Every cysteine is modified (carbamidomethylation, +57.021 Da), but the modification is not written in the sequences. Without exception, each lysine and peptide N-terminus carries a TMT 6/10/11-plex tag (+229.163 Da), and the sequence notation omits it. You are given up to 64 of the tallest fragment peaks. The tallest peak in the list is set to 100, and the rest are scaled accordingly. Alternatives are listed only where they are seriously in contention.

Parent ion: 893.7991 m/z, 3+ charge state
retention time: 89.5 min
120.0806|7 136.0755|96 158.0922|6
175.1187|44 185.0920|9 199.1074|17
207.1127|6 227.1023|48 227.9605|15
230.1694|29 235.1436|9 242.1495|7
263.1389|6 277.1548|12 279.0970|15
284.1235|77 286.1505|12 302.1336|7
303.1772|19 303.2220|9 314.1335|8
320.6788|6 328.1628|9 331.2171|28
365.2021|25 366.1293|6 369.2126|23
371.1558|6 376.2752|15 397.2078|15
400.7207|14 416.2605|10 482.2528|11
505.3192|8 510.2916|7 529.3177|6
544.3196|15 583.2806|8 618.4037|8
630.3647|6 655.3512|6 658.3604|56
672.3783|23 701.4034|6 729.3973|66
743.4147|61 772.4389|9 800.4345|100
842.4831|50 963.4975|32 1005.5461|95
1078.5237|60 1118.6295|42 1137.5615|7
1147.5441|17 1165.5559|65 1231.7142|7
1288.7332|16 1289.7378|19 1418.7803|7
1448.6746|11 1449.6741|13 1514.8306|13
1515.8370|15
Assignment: TPTEAAYDSPEGLIYVAQQLQR
Estimated confidence: 0.99
Modified residues: only the fixed ones | Formula: C116[13C]4H188N29[15N]O39 | Precursor error: +0.0 ppm | Share of listed intensity explained: 90% | Bonds covered: 19 of 21 | Protein's organism: Drosophila melanogaster
Peak identities:
- b6, 800.4345
- imm Y, 136.0755
- y8, 1005.5461
- internal-PEG, 284.1235
- b5, 729.3973
- b9, 1165.5559
- y6, 743.4147
- b8, 1078.5237
- b4, 658.3604
- y7, 842.4831
- internal-PE, 227.1023
- y1, 175.1187
- y9, 1118.6295
- b7, 963.4975
- tag ion, 230.1694
- b1, 331.2171
- y5, 672.3783
- y11 isotope, 1289.7378
- y2, 303.1772
- b9-H2O, 1147.5441
- internal-PT, 199.1074
- y11, 1288.7332
- y4, 544.3196
- internal-YD, 279.0970
- internal-PEGL, 397.2078
- y13 isotope, 1515.8370
- y13, 1514.8306
- b12 isotope, 1449.6741
- y2-NH3, 286.1505
- internal-IY, 277.1548
- b12, 1448.6746
- y3, 416.2605
- a6, 772.4389
- a1, 303.2220
- internal-AQQ, 328.1628
- internal-SP, 185.0920
- internal-YV-CO, 235.1436
- internal-SPE, 314.1335
- internal-TEA, 302.1336
- a9, 1137.5615
- internal-QL, 242.1495
- internal-PEGLI, 510.2916
- y10, 1231.7142
- b3, 529.3177
- internal-YDS, 366.1293
- internal-SPEG, 371.1558
- a4, 630.3647
- a5, 701.4034
- y1-NH3, 158.0922
- internal-YV, 263.1389
- y5-NH3, 655.3512

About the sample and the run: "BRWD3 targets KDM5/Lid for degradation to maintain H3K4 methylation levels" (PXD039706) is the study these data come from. Sample: Drosophila melanogaster. Recorded for this sample: material: embryos; time: 18-24 h after egg laying; extract: anti-HA immunoprecipitation; mixed conditions: BRWD3-HA IP and Oregon-R control IP, 3 replicates each. Digestion enzyme: trypsin. Measured on Orbitrap Fusion (HCD).